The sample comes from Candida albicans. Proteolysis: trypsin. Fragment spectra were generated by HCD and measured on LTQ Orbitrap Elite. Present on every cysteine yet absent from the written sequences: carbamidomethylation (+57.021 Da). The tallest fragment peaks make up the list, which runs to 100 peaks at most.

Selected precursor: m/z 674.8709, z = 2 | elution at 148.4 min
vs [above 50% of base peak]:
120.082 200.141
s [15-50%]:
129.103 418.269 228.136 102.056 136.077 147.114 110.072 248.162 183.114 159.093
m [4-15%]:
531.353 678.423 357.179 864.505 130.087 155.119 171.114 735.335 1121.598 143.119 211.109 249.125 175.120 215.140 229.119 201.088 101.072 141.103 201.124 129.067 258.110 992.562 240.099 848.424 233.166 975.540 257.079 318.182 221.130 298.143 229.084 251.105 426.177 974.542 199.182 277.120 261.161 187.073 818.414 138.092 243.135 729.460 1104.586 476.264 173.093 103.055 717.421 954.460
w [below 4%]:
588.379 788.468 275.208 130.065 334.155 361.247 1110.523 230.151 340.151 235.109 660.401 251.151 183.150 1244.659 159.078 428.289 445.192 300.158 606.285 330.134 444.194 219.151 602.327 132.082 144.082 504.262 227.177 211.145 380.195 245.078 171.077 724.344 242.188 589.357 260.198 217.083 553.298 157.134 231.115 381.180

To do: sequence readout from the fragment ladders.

A neutral mass of 1347.727 Da follows from the precursor at m/z 674.8709 with charge 2+.

Reading the y ions from the C-terminus, with water plus a proton (19.018) as the start:
y1 147.114: +128.096 = K
y2 248.162: +101.048 = T
y3 361.247: +113.085 = L/I
y4 418.269: +57.022 = G
y5 531.353: +113.084 = L/I
y6 678.423: +147.070 = F
y7 864.505: +186.082 = W
y8 992.562: +128.057 = Q
y9 1121.598: +129.036 = E
The last y ion falls 227.14 short of MH+, which corresponds to perhaps A + R, or L/I + N, or Q + V (order unknown)

b fragments, read from the N-terminus, starting with one proton (1.007):
b2 228.136: +227.129 = perhaps A + R, or L/I + N, or Q + V (order unknown)
b3 357.179: +129.043 = E

Together the steps give [227.129 Da]EQWFLGLTK, with each open stretch written as its mass. L stands for leucine or isoleucine, which have the same mass.

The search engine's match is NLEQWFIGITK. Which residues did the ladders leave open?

- NL: calculated 227.127, observed 227.129
The whole peptide comes to 1347.719 Da, against 1347.727 measured.

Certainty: 99%
What each peak is: 120.082 is F immonium, 200.141 is a2, 129.103 is y1-H2O, 418.269 is y4, 228.136 is b2, 102.056 is E immonium, 147.114 is y1, 248.162 is y2, 159.093 is W immonium, 531.353 is y5, 678.423 is y6, 357.179 is b3, 864.505 is y7, 130.087 is y1-NH3, 171.114 is int. IG, 1121.598 is y9, 143.119 is int. IG-CO, 211.109 is b2-NH3, 215.140 is int. IT, 101.072 is Q immonium, 258.110 is int. EQ, 992.562 is y8, 240.099 is int. EQ-H2O, 233.166 is int. FI-CO, 975.540 is y8-NH3, 318.182 is int. FIG, 426.177 is int. EQW-H2O, 261.161 is int. FI, 243.135 is int. LE, 1104.586 is y9-NH3, 334.155 is int. WF, 361.247 is y3, 230.151 is y2-H2O, 340.151 is b3-NH3, 444.194 is int. EQW, 504.262 is int. WFIG